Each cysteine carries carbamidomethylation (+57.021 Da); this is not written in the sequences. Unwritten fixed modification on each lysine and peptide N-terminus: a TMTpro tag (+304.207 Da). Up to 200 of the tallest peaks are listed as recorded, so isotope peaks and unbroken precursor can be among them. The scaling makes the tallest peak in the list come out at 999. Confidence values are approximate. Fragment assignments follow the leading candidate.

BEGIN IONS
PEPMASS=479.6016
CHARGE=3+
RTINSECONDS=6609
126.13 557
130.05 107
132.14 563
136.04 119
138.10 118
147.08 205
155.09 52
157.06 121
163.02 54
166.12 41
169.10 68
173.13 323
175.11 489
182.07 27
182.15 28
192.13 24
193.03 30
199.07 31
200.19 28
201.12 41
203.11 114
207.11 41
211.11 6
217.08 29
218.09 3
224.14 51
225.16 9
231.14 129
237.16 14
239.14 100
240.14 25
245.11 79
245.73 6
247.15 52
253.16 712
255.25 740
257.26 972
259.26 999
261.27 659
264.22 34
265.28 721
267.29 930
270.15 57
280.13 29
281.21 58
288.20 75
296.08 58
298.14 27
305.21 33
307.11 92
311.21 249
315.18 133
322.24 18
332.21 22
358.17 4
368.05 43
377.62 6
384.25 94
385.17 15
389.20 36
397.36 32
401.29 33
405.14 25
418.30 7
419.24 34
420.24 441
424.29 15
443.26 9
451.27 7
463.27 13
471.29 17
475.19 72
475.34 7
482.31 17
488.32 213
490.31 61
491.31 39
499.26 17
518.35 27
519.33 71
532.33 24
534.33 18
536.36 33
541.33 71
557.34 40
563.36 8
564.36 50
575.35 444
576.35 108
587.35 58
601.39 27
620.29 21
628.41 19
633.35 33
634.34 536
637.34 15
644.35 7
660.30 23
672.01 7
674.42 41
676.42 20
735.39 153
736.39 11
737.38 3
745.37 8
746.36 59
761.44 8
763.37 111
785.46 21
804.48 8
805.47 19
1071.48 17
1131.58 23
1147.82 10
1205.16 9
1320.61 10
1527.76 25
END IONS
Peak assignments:
288.20  y2 +IR
401.29  y3 +L
488.32  y4 +S
575.35  y5 +S
674.42  y6 +V
420.24  b1 +D
634.34  b3 +VD
763.37  b4 +E
471.29  y4-NH3
557.34  y5-H2O
785.46  y7-H2O
745.37  b4-H2O
1131.58  b8-H2O
735.39  a4
305.21  intact tag
126.13  reporter
132.14  reporter
576.35  y5 isotope
736.39  a4 isotope
737.38  a4 2nd isotope
Suggested sequence: DVDEVSSLIR
Confidence: confident
Not ruled out: none in contention
PTMs: only the fixed ones | Monoisotopic mass: 1435.7843 Da | Precursor mass error: -0.9 ppm | Bonds covered: 7 of 9 | Measured neutral mass: 1435.783 Da | Stretches of unproven order: V2-D3, I9-R10

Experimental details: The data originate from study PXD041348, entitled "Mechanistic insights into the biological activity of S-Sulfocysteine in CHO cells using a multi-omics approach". Origin (species): Cricetulus griseus. Recorded for this sample: run type: fraction series; strain: CHO-K1 GS; material: cells; extract: tryptic peptides, high pH reversed-phase fraction; fraction: fraction 2. Digestion: trypsin. Data were collected on timsTOF Pro.